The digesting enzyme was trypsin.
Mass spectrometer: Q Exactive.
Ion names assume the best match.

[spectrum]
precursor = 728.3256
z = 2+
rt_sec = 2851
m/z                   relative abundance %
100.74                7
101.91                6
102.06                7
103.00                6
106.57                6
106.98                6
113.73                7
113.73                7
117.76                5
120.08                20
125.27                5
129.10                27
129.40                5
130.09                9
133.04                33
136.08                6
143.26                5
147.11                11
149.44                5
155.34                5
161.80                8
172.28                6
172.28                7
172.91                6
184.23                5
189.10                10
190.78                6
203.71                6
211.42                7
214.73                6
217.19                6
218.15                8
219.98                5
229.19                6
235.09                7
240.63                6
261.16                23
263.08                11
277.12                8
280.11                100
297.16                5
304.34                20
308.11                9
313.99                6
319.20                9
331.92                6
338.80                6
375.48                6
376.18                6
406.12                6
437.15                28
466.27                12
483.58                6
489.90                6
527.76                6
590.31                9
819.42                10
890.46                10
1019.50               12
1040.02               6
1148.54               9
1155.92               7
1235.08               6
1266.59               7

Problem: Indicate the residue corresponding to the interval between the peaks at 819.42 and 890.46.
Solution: Delta = 71.04; match: alanine (A) (residue mass 71.04).

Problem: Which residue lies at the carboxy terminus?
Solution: Lysine, written K.

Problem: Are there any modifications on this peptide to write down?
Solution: Yes, list carbamidomethylation on C1.

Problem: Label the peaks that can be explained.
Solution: y1 at 147.11, y2 at 261.16, y3 at 376.18, y5 at 590.31, y7 at 819.42, y8 at 890.46, y9 at 1019.50, y10 at 1148.54, b2 at 308.11, b3 at 437.15, y1-H2O at 129.10, y1-NH3 at 130.09, a1 at 133.04, a2 at 280.11, internal-FE at 277.12, imm. E at 102.06, imm. F at 120.08

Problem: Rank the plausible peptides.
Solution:
1. C[Carbamidomethyl]FEEATQTLDNK | confident